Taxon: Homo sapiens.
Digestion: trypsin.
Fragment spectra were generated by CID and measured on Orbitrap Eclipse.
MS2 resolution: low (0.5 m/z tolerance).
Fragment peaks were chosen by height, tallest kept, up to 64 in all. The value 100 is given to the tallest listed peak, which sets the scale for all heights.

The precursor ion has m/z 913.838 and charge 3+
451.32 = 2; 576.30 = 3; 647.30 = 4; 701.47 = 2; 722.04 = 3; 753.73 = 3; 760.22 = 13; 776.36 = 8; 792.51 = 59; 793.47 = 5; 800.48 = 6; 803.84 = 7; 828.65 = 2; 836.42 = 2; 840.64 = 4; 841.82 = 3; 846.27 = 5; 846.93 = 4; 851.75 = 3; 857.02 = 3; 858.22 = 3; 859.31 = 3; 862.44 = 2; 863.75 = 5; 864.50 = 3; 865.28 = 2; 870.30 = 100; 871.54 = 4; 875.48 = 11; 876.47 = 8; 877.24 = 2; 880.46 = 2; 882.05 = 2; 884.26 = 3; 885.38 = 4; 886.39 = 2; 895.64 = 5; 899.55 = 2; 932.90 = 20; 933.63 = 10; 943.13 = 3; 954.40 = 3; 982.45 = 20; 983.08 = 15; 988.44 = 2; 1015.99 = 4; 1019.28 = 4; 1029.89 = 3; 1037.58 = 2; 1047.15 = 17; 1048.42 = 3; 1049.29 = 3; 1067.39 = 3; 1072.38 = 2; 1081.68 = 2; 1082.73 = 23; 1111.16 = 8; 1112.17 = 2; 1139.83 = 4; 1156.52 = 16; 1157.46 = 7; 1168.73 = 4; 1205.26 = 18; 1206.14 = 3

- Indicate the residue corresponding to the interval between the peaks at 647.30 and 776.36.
  For a gap of 129.06, the match is glutamate (E), with residue mass 129.04.

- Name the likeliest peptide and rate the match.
  (tmtpro)-VLSVC(cam)SSNK(tmtpro)PAIVEAGGMQAL
Reliability: near certain, 99%

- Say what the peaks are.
  - y7, 647.30
- y8, 776.36
- b9(2+), 792.51
- y9, 875.48
- y15(2+), 895.64
- b12(2+), 932.90
- b13(2+), 982.45
- y10, 988.44
- b7, 1037.58
- b14(2+), 1047.15
- b15(2+), 1082.73
- y12, 1156.52
- y12 isotope, 1157.46
- y20(2+), 1168.73
- b18(2+), 1205.26

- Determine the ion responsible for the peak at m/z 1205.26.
  What appears at m/z 1205.26 is b18(2+), namely the first 18 residues (VLSVCSSNKPAIVEAGGM), charge 2+.